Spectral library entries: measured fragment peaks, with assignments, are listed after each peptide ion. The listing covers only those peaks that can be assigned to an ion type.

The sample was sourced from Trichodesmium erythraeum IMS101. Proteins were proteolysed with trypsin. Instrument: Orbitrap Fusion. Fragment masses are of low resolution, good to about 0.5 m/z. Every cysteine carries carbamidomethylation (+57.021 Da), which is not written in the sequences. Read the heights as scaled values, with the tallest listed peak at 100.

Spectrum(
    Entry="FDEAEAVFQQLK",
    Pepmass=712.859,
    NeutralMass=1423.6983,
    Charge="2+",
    masses=[129.0,147.1,235.0,245.0,263.1,370.1,371.2,374.0,392.1,499.2,516.3,574.3,663.3,664.3,762.4,833.4,834.5,962.5,1033.5],
    heights=[22.28,25.95,49.73,21.81,100.00,21.12,29.44,21.79,29.66,25.29,49.19,25.56,67.04,36.50,52.54,48.73,29.57,23.17,35.60],
    label=["y(1)-H2O","y(1)","a(2)","b(2)-H2O","b(2)","y(3)-H2O","y(3)-NH3","b(3)-H2O","b(3)","y(4)-NH3","y(4)","b(5)-H2O","y(5)","y(5) isotope","y(6)","y(7)","y(7) isotope","y(8)","y(9)"]
)
Confidence: 99%

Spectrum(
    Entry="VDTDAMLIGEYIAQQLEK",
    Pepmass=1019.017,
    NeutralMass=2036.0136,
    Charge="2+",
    masses=[215.1,288.1,316.1,389.3,403.1,413.2,431.2,499.3,502.2,517.3,518.2,615.2,627.3,628.3,633.2,645.3,716.4,717.4,728.3,746.3,829.4,830.4,992.5,993.5,1121.5,1178.6,1179.5,1291.6,1292.6,1404.7,1405.7],
    heights=[14.50,27.10,19.60,15.17,59.42,16.13,35.52,30.22,27.71,44.63,17.87,25.73,17.27,26.73,24.60,37.57,69.92,30.52,14.51,16.52,23.34,15.11,27.98,15.20,12.23,100.00,72.51,41.11,31.35,19.23,15.31],
    label=["b(2)","a(3)","b(3)","y(3)","a(4)","b(4)-H2O","b(4)","y(4)-H2O","b(5)","y(4)","y(4) isotope","b(6)-H2O","y(5)-H2O","y(5)-NH3","b(6)","y(5)","y(6)","y(6) isotope","b(7)-H2O","b(7)","y(7)","y(7) isotope","y(8)","y(8) isotope","y(9)","y(10)","y(10) isotope","y(11)","y(11) isotope","y(12)","y(12) isotope"]
)
Confidence: 99%